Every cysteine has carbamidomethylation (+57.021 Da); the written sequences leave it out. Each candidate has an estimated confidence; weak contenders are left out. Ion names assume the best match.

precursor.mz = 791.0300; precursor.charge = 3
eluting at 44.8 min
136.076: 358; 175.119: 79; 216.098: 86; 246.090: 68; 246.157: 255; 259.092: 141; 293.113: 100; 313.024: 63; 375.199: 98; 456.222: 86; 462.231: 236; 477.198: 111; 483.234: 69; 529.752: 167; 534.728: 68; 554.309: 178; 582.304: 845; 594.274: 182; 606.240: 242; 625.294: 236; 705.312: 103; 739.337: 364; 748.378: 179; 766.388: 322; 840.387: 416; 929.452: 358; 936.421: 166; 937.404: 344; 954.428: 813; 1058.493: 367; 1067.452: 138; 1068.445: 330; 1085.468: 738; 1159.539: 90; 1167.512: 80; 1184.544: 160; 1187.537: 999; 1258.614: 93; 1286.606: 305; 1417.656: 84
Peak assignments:
* 136.076 = immonium Y
* 175.119 = y1
* 216.098 = int NT
* 246.090 = int MN
* 246.157 = y2
* 259.092 = int EE
* 293.113 = int YE
* 375.199 = y3
* 456.222 = b7-H2O++
* 462.231 = y4
* 477.198 = int PSYE
* 483.234 = b3
* 529.752 = b8++
* 534.728 = y9-NH3++
* 554.309 = a4
* 582.304 = b4
* 594.274 = b9++
* 606.240 = int PSYEE
* 625.294 = y5
* 705.312 = int PSYEEV
* 739.337 = y6
* 748.378 = b6-H2O
* 766.388 = b6
* 840.387 = y7
* 929.452 = b7
* 936.421 = y8-H2O
* 937.404 = y8-NH3
* 954.428 = y8
* 1058.493 = b8
* 1067.452 = y9-H2O
* 1068.445 = y9-NH3
* 1085.468 = y9
* 1159.539 = a9
* 1167.512 = y10-NH3
* 1184.544 = y10
* 1187.537 = b9
* 1258.614 = a10
* 1286.606 = b10
* 1417.656 = b11
Putative peptide: RYYVPSYEEVMNTNYSEAR (very strong)
Theoretical neutral mass: 2370.0587 Da; Precursor mass error: +4.0 ppm; Explained intensity: 99%; Bond coverage: 15 of 18

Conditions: Taxonomy: Homo sapiens. MS2 fragmentation method: HCD.